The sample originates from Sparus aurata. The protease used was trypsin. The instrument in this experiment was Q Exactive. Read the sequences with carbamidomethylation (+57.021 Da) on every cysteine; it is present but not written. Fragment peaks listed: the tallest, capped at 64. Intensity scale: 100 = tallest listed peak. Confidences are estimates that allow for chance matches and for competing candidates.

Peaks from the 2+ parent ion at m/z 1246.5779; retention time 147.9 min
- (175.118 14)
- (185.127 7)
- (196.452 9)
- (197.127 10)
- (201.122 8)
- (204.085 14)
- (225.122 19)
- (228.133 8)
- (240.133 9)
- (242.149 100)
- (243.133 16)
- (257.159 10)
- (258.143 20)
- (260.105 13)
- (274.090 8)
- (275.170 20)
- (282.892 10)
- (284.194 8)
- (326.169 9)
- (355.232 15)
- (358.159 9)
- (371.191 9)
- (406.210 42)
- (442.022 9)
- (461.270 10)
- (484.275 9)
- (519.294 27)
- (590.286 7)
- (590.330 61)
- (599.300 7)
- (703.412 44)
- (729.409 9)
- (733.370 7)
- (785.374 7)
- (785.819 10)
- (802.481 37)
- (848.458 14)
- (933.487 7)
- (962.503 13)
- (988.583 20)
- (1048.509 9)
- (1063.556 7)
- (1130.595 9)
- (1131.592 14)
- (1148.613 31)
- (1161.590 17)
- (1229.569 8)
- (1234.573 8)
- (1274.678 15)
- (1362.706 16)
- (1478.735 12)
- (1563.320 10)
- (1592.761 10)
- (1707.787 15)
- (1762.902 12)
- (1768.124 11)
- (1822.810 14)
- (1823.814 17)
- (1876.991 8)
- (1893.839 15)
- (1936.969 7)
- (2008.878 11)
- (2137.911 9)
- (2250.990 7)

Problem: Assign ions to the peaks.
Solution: 275.170 [y2 +QK], 406.210 [y3 +M], 519.294 [y4 +L], 590.330 [y5 +A], 703.412 [y6 +I], 802.481 [y7 +V], 988.583 [y9 +SV], 1148.613 [y10 +C], 1362.706 [y12 +DV], 1592.761 [y14 +DD], 1707.787 [y15 +D], 1822.810 [y16 +D], 1893.839 [y17 +A], 2008.878 [y18 +D], 2137.911 [y19 +E], 2250.990 [y20 +L], 242.149 [b2 +LQ], 355.232 [b3 +L], 484.275 [b4 +E], 599.300 [b5 +D], 257.159 [y2-H2O], 258.143 [y2-NH3], 1130.595 [y10-H2O], 1131.592 [y10-NH3], 225.122 [b2-NH3], 185.127 [int IA], 243.133 [int LE], 260.105 [int VC], 284.194 [int VIA], 358.159 [int LED], 371.191 [int QLE], 1823.814 [y16 isotope]

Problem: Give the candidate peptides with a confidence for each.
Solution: LQLEDADDDDDVCSVVIALMQK (prob. 0.99)

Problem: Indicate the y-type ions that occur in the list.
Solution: y2, y3, y4, y5, y6, y7, y9, y10, y12, y14, y15, y16, y17, y18, y19 and y20.

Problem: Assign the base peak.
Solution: The peak at m/z 242.149 is b2: the first 2 residues (LQ), charge 1+.

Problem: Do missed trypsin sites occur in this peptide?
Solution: No site was missed.

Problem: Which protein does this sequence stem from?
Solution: Calpain 9 (CAPN9, A0A671TLG5), residues 377 to 398.